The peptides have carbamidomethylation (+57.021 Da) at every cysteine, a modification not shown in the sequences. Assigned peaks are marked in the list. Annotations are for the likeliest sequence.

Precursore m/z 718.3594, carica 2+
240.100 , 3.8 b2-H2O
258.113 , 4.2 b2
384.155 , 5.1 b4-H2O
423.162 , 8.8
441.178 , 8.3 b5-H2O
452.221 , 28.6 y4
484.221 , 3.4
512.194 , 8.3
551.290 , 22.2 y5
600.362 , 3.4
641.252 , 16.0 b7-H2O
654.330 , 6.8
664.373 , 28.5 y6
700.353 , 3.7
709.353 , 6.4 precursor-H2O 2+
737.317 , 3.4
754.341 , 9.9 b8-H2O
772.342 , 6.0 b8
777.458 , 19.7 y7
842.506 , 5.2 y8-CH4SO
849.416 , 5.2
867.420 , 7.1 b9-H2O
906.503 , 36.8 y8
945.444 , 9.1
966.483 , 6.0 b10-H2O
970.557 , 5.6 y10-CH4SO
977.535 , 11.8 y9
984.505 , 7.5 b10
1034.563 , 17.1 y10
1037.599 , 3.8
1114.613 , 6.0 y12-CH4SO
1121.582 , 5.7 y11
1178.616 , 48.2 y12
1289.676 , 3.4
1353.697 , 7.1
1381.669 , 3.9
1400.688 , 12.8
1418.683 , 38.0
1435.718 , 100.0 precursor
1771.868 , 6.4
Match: EQGSGAEILVTGM(ox)K
Confidence in the match: very strong
Close rivals: nothing close
PTMs: oxidation on M13; Error: +1.3 ppm; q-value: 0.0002; Protein: ATP synthase subunit beta (AM587_10013144, W2GK80); Precursor neutral mass: 1434.704 Da; Residues whose order the peaks leave open: E1-Q2, T11-K14

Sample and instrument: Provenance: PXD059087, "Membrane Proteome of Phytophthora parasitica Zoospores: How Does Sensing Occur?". The material is from Phytophthora nicotianae. Recorded for this sample: material: zoospore flagella membrane fraction; time: zoospore stage; medium: V8 liquid medium, then 2% water agar for 7 days, zoospores released in water; extract: membrane-enriched (Mem-PER), SDS-PAGE gel band in-gel tryptic digest. Protease: trypsin. Measured on timsTOF Pro.